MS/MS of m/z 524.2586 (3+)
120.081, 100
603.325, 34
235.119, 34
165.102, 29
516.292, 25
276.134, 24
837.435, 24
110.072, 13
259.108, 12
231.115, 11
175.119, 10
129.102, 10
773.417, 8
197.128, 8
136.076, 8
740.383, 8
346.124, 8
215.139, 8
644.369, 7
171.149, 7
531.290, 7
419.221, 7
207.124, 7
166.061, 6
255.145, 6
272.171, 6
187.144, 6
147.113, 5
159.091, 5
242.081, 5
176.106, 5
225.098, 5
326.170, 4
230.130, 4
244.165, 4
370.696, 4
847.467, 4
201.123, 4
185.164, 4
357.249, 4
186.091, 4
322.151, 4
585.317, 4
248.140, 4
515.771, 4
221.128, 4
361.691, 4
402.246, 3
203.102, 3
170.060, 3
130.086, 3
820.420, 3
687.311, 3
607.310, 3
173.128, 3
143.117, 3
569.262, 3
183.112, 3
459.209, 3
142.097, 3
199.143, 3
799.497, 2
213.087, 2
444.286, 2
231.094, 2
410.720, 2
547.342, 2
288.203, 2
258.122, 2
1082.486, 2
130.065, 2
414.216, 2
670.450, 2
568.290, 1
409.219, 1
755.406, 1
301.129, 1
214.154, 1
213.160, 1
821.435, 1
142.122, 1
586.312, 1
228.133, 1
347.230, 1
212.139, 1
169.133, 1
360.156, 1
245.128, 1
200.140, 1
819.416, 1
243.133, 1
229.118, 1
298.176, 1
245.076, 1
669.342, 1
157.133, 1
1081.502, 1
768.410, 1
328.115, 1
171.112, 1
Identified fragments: 120.081: immonium F; 603.325: y5; 235.119: internal PH; 516.292: y4; 276.134: b2; 837.435: y7; 110.072: immonium H; 259.108: b2-NH3; 175.119: y1; 197.128: internal LT-H2O; 740.383: y6; 346.124: internal TED; 215.139: internal LT; 419.221: y7^2+; 207.124: internal PH-CO; 255.145: y2-NH3; 272.171: y2; 187.144: internal LT-CO; 225.098: internal HS; 370.696: y6^2+; 322.151: internal PHS; 585.317: y5-H2O; 248.140: a2; 361.691: y6-H2O^2+; 459.209: internal LTED; 213.087: internal DP; 258.122: b2-H2O; 245.128: internal PF; 245.076: internal ED; 1081.502: y9; 328.115: internal TED-H2O
Top candidate: FQLTEDPHSPFPR - 99%
PTMs: none
Molecular formula: C72H103N19O21
Theoretical neutral mass: 1569.7576 Da
Precursor error: -2.3 ppm
Bonds covered: 8 of 12
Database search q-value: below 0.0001
Order not fixed by the main ion series: F1-Q2, L3-T4, E5-D6, P10-F11

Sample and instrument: The sample under study is from Glycine max. Conditions of this sample: material: leaf; setting: growth chamber, vermiculite; time: 28 days after planting. Protease: trypsin. What were the spectra measured on? Q Exactive HF.